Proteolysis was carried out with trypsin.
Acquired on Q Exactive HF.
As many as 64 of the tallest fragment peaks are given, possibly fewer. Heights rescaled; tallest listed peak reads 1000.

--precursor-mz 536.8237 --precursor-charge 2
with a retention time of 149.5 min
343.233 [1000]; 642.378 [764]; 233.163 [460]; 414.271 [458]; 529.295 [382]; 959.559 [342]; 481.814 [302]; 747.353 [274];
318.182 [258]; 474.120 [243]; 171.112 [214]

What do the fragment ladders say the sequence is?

Since the precursor at m/z 536.8237 has charge 2+, its neutral mass is 1071.633 Da.

Starting from water plus a proton (19.018), the y series reads from the C-terminus:
y(n) 343.233: +324.215 = a gap, left open
y(n) 414.271: +71.038 = A
y(n) 529.295: +115.024 = D
y(n) 642.378: +113.083 = L/I
y(n) 959.559: +317.181 = a gap, left open
Gap between the last y ion and the whole peptide (MH+): 113.08 = L/I

b series from the N-terminal end, starting value H+ (1.007):
b2 171.112: +170.105 = perhaps A + V, or G + L/I (order unknown)
b3 318.182: +147.070 = F

From b 171.112, y 959.559 and the neutral mass: 57.02 = G
From b 318.182, y 642.378 and the neutral mass: 113.09 = L/I

Result: LGFLLDA[324.215], incomplete where a mass is shown. Mass does not tell L from I, so L stands for either.

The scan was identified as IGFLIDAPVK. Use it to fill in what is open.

- PVK: calculated 324.216, observed 324.215
Peptide mass: 1071.633 Da (calculated).

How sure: 99%
Ion assignments: 171.112: b2, 318.182: b3, 343.233: y3, 414.271: y4, 529.295: y5, 642.378: y6, 959.559: y9